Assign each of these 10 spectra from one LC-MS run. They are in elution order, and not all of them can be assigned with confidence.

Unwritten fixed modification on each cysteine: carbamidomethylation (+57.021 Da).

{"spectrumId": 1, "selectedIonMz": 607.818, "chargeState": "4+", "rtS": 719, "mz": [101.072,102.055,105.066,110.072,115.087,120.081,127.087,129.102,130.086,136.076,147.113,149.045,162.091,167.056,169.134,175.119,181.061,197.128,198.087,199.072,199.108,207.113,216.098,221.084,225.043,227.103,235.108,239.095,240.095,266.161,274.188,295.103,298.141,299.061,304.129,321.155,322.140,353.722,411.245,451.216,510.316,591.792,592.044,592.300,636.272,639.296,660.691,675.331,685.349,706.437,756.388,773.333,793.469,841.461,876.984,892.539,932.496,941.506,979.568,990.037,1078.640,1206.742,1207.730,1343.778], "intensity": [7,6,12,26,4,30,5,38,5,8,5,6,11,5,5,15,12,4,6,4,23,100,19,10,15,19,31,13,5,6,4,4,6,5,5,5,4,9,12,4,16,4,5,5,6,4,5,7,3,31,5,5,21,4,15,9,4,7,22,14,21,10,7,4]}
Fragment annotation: 175.12 y1 +R, 274.19 y2 +V, 411.25 y3 +H, 510.32 y4 +V, 706.44 y6 +PV, 353.72 y6(2+), 793.47 y7 +S, 892.54 y8 +V, 979.57 y9 +S, 1078.64 y10 +V, 1206.74 y11 +K, 841.46 y16(2+), 876.98 y17(2+) +A, 941.51 y18(2+) +E, 990.04 y19(2+) +P, 235.11 b2 +SF, 322.14 b3 +S, 932.50 y18-H2O(2+), 304.13 b3-H2O, 207.11 a2, 169.13 PV-CO internal, 197.13 PV internal, 198.09 SQ-H2O internal, 199.11 PE-CO internal, 216.10 SQ internal, 227.10 PE internal, 266.16 HK internal, 298.14 PEA internal, 101.07 imm(Q), 102.06 imm(E), 110.07 imm(H), 120.08 imm(F)
Peptide matches:
1. SFSQPEAGGSHHKVSVSPVVHVR (secure, 99%)
Modified residues: none
Bonds covered: 16 of 22
Measured neutral mass: 2427.243 Da
Residues whose order the peaks leave open: S1-F2, G8-H12, P18-V19

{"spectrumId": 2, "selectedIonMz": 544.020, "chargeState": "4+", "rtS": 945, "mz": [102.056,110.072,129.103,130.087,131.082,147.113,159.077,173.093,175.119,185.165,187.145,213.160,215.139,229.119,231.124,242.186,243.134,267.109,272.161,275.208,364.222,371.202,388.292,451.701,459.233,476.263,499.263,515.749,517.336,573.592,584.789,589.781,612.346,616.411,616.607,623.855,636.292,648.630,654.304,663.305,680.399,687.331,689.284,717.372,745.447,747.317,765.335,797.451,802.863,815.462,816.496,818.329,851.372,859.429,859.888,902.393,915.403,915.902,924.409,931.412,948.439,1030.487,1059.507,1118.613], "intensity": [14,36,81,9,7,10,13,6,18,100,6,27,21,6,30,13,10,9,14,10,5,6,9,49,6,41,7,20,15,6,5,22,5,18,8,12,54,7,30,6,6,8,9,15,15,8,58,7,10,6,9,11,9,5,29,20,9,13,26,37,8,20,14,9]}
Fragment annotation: 175.12 y1 +R, 476.26 y4 +PFG, 636.29 y5 +C, 765.34 y6 +E, 902.39 y7 +H, 451.70 y7(2+), 1030.49 y8 +K, 515.75 y8(2+), 802.86 y13(2+), 859.89 y14(2+) +N, 573.59 y14(3+), 924.41 y15(2+) +E, 616.61 y15(3+), 654.30 y16(3+) +L, 687.33 y17(3+) +V, 213.16 b2 +IV, 459.23 y4-NH3, 851.37 y14-NH3(2+), 915.40 y15-H2O(2+), 915.90 y15-NH3(2+), 185.17 a2, 215.14 LE-CO internal, 243.13 LE internal, 267.11 HE internal, 102.06 imm(E), 110.07 imm(H)
Peptide matches:
1. IVLENSSREDKHECPFGR (probable, 90%)
Modified residues: only the fixed ones
Bonds covered: 11 of 17
Measured neutral mass: 2172.051 Da
Residues whose order the peaks leave open: S6-D10, P15-G17

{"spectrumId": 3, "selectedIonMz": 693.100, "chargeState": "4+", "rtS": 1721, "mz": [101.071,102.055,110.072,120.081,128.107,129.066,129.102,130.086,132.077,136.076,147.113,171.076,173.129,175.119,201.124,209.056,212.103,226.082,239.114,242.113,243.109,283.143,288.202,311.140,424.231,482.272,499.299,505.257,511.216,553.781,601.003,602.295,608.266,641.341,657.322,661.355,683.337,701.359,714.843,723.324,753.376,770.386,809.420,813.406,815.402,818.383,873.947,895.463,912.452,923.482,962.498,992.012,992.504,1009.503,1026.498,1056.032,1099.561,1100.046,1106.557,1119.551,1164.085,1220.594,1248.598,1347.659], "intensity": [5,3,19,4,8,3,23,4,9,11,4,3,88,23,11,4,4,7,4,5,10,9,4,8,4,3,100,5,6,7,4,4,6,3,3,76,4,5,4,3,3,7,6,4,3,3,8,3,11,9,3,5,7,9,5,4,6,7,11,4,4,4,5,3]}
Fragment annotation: 175.12 y1 +R, 288.20 y2 +L, 499.30 y4 +PN, 701.36 y6 +SD, 815.40 y7 +N, 912.45 y8 +P, 1009.50 y9 +P, 505.26 y9(2+), 1106.56 y10 +P, 553.78 y10(2+), 1220.59 y11 +N, 809.42 y14(2+) +LQR, 873.95 y15(2+) +E, 923.48 y16(2+) +V, 992.01 y17(2+) +H, 1056.03 y19(2+) +GA, 1099.56 y20(2+) +S, 201.12 b2 +SI, 482.27 y4-NH3, 602.30 y11-NH3(2+), 173.13 a2, 129.07 GA internal, 212.10 NP internal, 243.11 NQ internal, 511.22 PPNSD internal, 608.27 PPPNSD internal, 101.07 imm(Q), 102.06 imm(E), 110.07 imm(H)
Peptide matches:
1. SINQQSGAHVELQRNPPPNSDPNLR at M+1 (uncertain, 55%)
2. SINQQ(+0.98)SGAHVELQRNPPPNSDPNLR (outside chance, 15%)
3. SIN(+0.98)QQSGAHVELQRNPPPNSDPNLR (outside chance, 10%)
4. SINQ(+0.98)QSGAHVELQRNPPPNSDPNLR (outside chance, 5%)
Measured neutral mass: 2768.371 Da (M+1 peak)

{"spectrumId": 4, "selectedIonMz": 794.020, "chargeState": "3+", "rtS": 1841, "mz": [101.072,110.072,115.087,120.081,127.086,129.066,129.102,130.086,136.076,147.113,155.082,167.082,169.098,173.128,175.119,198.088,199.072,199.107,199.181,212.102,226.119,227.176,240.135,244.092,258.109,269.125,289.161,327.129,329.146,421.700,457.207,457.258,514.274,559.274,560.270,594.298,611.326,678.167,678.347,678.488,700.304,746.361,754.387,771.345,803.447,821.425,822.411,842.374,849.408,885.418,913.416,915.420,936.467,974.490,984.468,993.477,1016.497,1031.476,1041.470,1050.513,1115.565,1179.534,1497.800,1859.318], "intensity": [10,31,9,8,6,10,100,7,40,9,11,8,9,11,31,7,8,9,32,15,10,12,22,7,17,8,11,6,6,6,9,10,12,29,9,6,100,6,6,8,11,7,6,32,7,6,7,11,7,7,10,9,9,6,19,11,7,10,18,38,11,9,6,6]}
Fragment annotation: 175.12 y1 +R, 289.16 y3 +GG, 457.26 y5 +PA, 514.27 y6 +G, 611.33 y7 +P, 822.41 y9 +PN, 936.47 y11 +GG, 993.48 y12 +G, 1050.51 y13 +G, 1179.53 y14 +E, 700.30 b6, 771.35 b7 +A, 842.37 b8 +A, 421.70 b8(2+), 913.42 b9 +A, 457.21 b9(2+), 984.47 b10 +A, 1041.47 b11 +G, 594.30 y7-NH3, 885.42 a9, 212.10 GGP internal, 226.12 GPA internal, 240.14 PAA internal, 244.09 EGG internal, 269.13 GPN internal
Peptide matches:
1. (+42.01)-M(+15.99)DRPAAAAAAGCEGGGGPNPGPAGGR (secure, 99%)
Modified residues: acetylation on the N-terminus and oxidation on M1
Bonds covered: 16 of 25
Measured neutral mass: 2379.038 Da
Residues whose order the peaks leave open: M1-A6, P18-N19, P22-A23

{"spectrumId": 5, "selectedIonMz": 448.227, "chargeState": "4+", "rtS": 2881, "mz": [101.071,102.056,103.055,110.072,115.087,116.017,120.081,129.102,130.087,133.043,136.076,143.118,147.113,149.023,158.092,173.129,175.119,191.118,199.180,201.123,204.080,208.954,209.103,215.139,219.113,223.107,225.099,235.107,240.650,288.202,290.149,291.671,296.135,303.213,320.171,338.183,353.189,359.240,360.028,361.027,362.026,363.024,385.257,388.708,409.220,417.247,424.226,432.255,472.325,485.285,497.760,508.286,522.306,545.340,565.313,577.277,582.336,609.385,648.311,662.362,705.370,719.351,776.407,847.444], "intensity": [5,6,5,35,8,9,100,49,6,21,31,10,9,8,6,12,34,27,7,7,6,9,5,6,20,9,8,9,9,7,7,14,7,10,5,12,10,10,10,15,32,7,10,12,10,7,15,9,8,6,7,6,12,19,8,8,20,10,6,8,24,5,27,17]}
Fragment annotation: 147.11 y1 +K, 303.21 y2 +R, 432.26 y3 +E, 545.34 y4 +L, 705.37 y5 +C, 353.19 y5(2+), 776.41 y6 +A, 388.71 y6(2+), 847.44 y7 +A, 424.23 y7(2+), 497.76 y8(2+) +F, 201.12 b2 +LS, 338.18 b3 +H, 409.22 b4 +A, 508.29 b5 +V, 565.31 b6 +G, 129.10 y1-H2O, 130.09 y1-NH3, 320.17 b3-H2O, 173.13 a2, 191.12 AF-CO internal, 209.10 HA internal, 219.11 AF internal, 225.10 SH internal, 290.15 AFA internal, 296.14 SHA internal, 102.06 imm(E), 110.07 imm(H), 120.08 imm(F), 133.04 imm(C(cam))
Peptide matches:
1. LSHAVGCAFAACLERK (secure, 99%)
Modified residues: only the fixed ones
Bonds covered: 13 of 15
Measured neutral mass: 1788.879 Da
Residues whose order the peaks leave open: L1-S2, C7-A8

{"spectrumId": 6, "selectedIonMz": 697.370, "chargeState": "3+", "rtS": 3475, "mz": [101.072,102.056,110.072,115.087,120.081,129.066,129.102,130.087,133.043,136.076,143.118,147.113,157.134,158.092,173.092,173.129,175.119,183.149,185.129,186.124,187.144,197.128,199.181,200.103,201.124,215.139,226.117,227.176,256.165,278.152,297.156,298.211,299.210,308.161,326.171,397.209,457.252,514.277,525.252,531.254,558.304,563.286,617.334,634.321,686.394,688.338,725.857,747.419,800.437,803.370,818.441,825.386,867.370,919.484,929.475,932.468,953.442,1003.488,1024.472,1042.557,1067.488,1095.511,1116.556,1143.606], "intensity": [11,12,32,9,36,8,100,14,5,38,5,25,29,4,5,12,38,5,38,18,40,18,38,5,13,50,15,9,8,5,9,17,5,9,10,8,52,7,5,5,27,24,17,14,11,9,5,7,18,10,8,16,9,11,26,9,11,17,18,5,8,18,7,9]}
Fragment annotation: 175.12 y1 +R, 457.25 y4 +PQG, 558.30 y5 +T, 686.39 y6 +K, 929.48 y8 +EN, 1042.56 y9 +I, 1143.61 y10 +T, 725.86 y12(2+) +CF, 932.47 y16(2+), 227.18 b2 +LI, 800.44 b7, 158.09 y1-NH3, 199.18 a2, 299.21 IGK internal, 101.07 imm(Q), 102.06 imm(E), 120.08 imm(F), 133.04 imm(C(cam))
Peptide matches:
1. LIGKEVCFTIENKTPQGR (probable, 90%)
Modified residues: only the fixed ones
Bonds covered: 10 of 17
Measured neutral mass: 2089.088 Da
Residues whose order the peaks leave open: G3-V6, E11-N12, P15-G17

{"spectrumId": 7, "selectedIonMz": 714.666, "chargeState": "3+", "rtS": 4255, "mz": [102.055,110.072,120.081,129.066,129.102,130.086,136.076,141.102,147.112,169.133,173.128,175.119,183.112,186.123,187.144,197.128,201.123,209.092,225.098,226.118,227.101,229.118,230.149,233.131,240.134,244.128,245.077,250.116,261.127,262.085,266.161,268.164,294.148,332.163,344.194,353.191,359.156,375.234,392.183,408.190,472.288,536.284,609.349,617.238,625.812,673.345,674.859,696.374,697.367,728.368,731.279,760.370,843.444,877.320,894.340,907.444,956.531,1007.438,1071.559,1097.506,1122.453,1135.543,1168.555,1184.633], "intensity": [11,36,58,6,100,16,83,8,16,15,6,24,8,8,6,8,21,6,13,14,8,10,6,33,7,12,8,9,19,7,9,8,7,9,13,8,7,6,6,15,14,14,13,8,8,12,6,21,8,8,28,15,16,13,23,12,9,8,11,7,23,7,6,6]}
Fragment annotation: 147.11 y1 +K, 294.15 y2 +M(+15.99), 408.19 y3 +N, 536.28 y4 +K, 673.35 y5 +H, 760.37 y6 +S, 907.44 y7 +F, 1135.54 y9 +DL, 244.13 b2 +KD, 359.16 b3 +D, 617.24 b5 +EE, 731.28 b6 +N, 894.34 b7 +Y, 1007.44 b8 +L, 1122.45 b9 +D, 129.10 y1-H2O, 130.09 y1-NH3, 230.15 y2-CH4SO, 344.19 y3-CH4SO, 472.29 y4-CH4SO, 696.37 y6-CH4SO, 843.44 y7-CH4SO, 956.53 y8-CH4SO, 1071.56 y9-CH4SO, 1184.63 y10-CH4SO, 226.12 b2-H2O, 227.10 b2-NH3, 877.32 b7-NH3, 201.12 LD-CO internal, 225.10 SH internal, 229.12 LD internal, 245.08 DE internal, 262.09 NM(+15.99) internal, 266.16 HK internal, 353.19 SHK internal, 392.18 YLD internal, 102.06 imm(E), 110.07 imm(H), 120.08 imm(F), 136.08 imm(Y)
Peptide matches:
1. KDDEENYLDLFSHKNM(+15.99)K (secure, 99%)
Modified residues: oxidation on M16
Bonds covered: 14 of 16
Measured neutral mass: 2140.976 Da
Residues whose order the peaks leave open: K1-D2

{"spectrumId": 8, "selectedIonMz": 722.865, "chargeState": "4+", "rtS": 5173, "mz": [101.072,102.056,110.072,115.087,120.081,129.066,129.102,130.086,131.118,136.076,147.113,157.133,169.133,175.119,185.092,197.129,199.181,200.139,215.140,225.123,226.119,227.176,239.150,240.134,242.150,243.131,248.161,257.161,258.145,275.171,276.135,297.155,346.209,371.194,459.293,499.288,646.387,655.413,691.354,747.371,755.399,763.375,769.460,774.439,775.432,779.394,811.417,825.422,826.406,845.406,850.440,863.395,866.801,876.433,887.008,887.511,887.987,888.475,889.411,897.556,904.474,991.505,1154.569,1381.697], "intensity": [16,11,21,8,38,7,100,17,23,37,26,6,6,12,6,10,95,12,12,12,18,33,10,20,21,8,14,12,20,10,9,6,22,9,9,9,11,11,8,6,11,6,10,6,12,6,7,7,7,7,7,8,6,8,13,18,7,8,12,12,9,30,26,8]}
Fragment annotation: 147.11 y1 +K, 248.16 y2 +T, 646.39 y5 +LRE, 775.43 y6 +E, 904.47 y7 +E, 991.51 y8 +S, 1154.57 y9 +Y, 1381.70 y11 +NI, 691.35 y11(2+), 755.40 y12(2+) +K, 242.15 b2 +LQ, 747.37 b6, 129.10 y1-H2O, 130.09 y1-NH3, 225.12 b2-NH3, 101.07 imm(Q), 102.06 imm(E), 120.08 imm(F), 136.08 imm(Y)
Peptide matches:
1. LQTM(+15.99)KEELDFQKNIYSEELRETK (secure, 99%)
Modified residues: oxidation on M4
Bonds covered: 11 of 22
Measured neutral mass: 2887.431 Da
Residues whose order the peaks leave open: L1-Q2, T3-E6, E7-Q11, N13-I14, L19-E21
Further peaks fit a co-eluting peptide: LILEQM(+15.99)QKDPQALSEHLKNPVIAQK (4+, m/z 722.65): 227.18 b2, 275.17 y2, 346.21 y3, 459.29 y4, 655.41 y6, 769.46 y7, 897.56 y8

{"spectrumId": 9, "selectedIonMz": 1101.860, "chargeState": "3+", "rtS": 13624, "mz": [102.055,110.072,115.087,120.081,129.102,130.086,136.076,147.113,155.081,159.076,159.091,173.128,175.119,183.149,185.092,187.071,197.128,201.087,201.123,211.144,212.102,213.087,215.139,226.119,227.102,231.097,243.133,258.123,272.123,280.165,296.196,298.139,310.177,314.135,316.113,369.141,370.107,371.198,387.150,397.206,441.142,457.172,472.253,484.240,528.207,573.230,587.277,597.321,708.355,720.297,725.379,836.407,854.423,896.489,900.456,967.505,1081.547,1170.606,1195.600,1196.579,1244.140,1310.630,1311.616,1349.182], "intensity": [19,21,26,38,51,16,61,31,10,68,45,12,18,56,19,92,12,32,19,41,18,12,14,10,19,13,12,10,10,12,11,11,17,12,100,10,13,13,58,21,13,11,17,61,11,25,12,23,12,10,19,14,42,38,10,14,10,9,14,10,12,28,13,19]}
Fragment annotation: 147.11 y1 +K, 310.18 y2 +Y, 397.21 y3 +S, 484.24 y4 +S, 597.32 y5 +I, 725.38 y6 +Q, 854.42 y7 +E, 967.51 y8 +I, 1081.55 y9 +N, 1195.60 y10 +N, 1310.63 y11 +D, 1170.61 y20(2+), 187.07 b2 +DA, 316.11 b3 +E, 387.15 b4 +A, 573.23 b5 +W, 720.30 b6 +F, 129.10 y1-H2O, 130.09 y1-NH3, 708.36 y6-NH3, 836.41 y7-H2O, 369.14 b4-H2O, 159.08 a2, 173.13 IS-CO internal, 197.13 LT-H2O internal, 201.09 AE internal, 201.12 IS internal, 213.09 TE-H2O internal, 215.14 LT internal, 231.10 TE internal, 243.13 EL internal, 258.12 AW internal, 272.12 AEA internal, 102.06 imm(E), 120.08 imm(F), 136.08 imm(Y), 159.09 imm(W)
Peptide matches:
1. DAEAWFNEKSKELTTEIDNNIEQISSYK at M+1 (uncertain, 55%)
2. DAEAWFN(+0.98)EKSKELTTEIDNNIEQISSYK (outside chance, 25%)
3. DAEAWFNEKSKELTTEIDN(+0.98)NIEQISSYK (outside chance, 5%)
Measured neutral mass: 3302.558 Da (M+1 peak)

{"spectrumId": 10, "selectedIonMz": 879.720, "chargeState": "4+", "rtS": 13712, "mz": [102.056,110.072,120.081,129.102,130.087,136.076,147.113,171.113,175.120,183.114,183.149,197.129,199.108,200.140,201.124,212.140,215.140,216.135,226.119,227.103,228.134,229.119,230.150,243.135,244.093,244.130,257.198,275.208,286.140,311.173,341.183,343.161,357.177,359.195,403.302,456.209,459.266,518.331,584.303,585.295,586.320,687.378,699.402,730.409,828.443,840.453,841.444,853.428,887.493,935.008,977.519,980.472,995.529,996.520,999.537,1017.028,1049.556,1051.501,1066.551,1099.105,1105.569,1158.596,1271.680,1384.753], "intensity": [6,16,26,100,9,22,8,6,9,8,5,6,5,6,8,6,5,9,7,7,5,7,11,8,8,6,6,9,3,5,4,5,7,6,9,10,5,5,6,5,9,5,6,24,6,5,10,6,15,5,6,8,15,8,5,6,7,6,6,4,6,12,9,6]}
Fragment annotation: 147.11 y1 +K, 275.21 y2 +K, 403.30 y3 +K, 518.33 y4 +D, 730.41 y6 +PD, 995.53 y8 +HQ, 1158.60 y9 +Y, 1271.68 y10 +L, 1384.75 y11 +I, 1049.56 y18(2+), 1099.11 y19(2+) +V, 977.52 y25(3+), 230.15 b2 +TK, 359.20 b3 +E, 586.32 b5 +NI, 699.40 b6 +L, 828.44 b7 +E, 853.43 b15(2+), 1017.03 b18(2+) +LVD, 1066.55 b19(2+) +V, 129.10 y1-H2O, 130.09 y1-NH3, 257.20 y2-H2O, 840.45 y7-H2O, 841.44 y7-NH3, 212.14 b2-H2O, 341.18 b3-H2O, 456.21 b4-NH3, 171.11 GL internal, 183.11 VT-H2O internal, 200.14 NI-CO internal, 201.12 VT internal, 215.14 LE-CO internal, 216.14 SK internal, 226.12 QP internal, 228.13 NI internal, 243.14 LE internal, 244.09 EN internal, 244.13 DK internal, 357.18 ENI internal, 584.30 PDDKK internal, 102.06 imm(E), 110.07 imm(H), 120.08 imm(F), 136.08 imm(Y)
Peptide matches:
1. TKENILEEFSKVTEGLVDVILYHQPDDKKK (secure, 99%)
Modified residues: none
Bonds covered: 18 of 29
Measured neutral mass: 3514.851 Da
Residues whose order the peaks leave open: T1-K2, N4-I5, E8-K11, T13-G15, L16-D18, H23-Q24, P25-D26

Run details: The sample is from Homo sapiens. Proteome profiling of primary human endothelial cells and fibroblasts activated with interleukin 1-beta, fractionated into secreted, cytoplasmic and nuclear proteins and quantified label-free. This dataset holds the nuclear protein fraction of untreated (control) normal human dermal fibroblasts. Sample details: material: primary fibroblasts; treatment: untreated control; extract: nuclear protein fraction; method: LC-MS/MS Q Exactive, data-dependent, label-free. Proteins were proteolysed with trypsin. Peptide fragmentation: HCD.